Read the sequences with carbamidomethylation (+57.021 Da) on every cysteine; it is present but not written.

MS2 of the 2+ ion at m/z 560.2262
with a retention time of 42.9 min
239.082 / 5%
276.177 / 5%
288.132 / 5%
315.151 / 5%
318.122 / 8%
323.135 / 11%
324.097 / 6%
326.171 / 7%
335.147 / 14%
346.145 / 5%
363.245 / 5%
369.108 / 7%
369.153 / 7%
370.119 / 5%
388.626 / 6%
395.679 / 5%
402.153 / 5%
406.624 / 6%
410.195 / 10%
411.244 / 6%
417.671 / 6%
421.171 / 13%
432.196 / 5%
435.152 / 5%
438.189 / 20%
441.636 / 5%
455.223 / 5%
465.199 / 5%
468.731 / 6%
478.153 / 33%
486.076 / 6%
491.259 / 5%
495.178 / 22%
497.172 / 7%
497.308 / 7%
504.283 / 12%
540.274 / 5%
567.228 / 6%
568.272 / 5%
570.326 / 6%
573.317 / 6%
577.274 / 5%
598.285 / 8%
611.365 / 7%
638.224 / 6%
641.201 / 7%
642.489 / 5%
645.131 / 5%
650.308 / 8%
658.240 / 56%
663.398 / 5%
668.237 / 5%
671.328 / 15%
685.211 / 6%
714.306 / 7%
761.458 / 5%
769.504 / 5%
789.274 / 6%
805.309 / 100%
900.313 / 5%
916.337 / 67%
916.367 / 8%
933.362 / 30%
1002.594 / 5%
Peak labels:
* 335.147 = y2+
* 495.178 = y3+
* 658.240 = y4+
* 805.309 = y5+
* 933.362 = y6+
* 318.122 = y2-NH3+
* 478.153 = y3-NH3+
* 916.337 = y6-NH3+
* 324.097 = internal YC
Interpretation: WQFYCCR
Confidence: 99%
Molecular formula: C50H66N14O12S2
Theoretical neutral mass: 1118.4426 Da
Precursor mass error: -4.2 ppm
Residues the ladder does not order: C6-R7

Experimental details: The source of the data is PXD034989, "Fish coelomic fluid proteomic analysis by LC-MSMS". Digestion was done with trypsin. The mass spectrometer used for acquisition was timsTOF Pro.